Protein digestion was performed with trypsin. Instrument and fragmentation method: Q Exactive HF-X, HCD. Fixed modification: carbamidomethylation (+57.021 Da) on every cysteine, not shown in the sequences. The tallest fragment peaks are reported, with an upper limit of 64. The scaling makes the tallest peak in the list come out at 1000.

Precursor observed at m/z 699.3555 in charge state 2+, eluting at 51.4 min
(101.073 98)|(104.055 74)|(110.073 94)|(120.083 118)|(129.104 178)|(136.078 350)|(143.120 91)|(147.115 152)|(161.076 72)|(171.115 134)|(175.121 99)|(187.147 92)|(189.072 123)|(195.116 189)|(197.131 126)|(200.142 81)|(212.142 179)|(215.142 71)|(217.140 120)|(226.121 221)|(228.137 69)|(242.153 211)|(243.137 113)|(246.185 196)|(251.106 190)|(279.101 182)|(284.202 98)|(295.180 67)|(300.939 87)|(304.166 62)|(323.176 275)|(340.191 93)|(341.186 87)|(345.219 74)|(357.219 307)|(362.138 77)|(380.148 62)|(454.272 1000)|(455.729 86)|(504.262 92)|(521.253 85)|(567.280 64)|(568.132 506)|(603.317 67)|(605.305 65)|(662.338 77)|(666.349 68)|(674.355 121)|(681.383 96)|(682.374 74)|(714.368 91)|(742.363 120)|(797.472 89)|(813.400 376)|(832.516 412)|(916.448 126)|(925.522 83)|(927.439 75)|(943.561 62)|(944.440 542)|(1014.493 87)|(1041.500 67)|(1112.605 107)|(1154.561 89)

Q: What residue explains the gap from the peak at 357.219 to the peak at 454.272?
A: The peaks are 97.053 apart, matching proline (P) with residue mass 97.053.

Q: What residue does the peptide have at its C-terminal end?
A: That is leucine or isoleucine (L/I).

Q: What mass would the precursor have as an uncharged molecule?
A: 1396.696 Da [(m/z − 1.00728) × 2].

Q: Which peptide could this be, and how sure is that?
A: YDVNLHAMPPQI (99%)

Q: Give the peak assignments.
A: 357.219 [y3 +PQI], 454.272 [y4 +P], 279.101 [b2 +YD], 605.305 [b5 +VNL], 742.363 [b6 +H], 813.400 [b7 +A], 944.440 [b8 +M], 1041.500 [b9 +P], 521.253 [b9++], 242.153 [y2-H2O], 243.137 [y2-NH3], 340.191 [y3-NH3], 251.106 [a2], 714.368 [a6], 916.448 [a8], 323.176 [PPQ internal], 101.073 [imm(Q)], 104.055 [imm(M)], 110.073 [imm(H)], 136.078 [imm(Y)]

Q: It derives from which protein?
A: Pyruvate dehydrogenase E1 component subunit alpha (pdhA, A0AAW9K911, Carnobacterium maltaromaticum), residues 133 to 144.

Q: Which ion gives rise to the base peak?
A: The peak at m/z 454.272 comes from y4, that is, the last 4 residues (PPQI), charge 1+.

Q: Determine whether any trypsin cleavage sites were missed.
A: No.

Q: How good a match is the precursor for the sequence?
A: The expected m/z is 699.3477, making the error +11.1 ppm.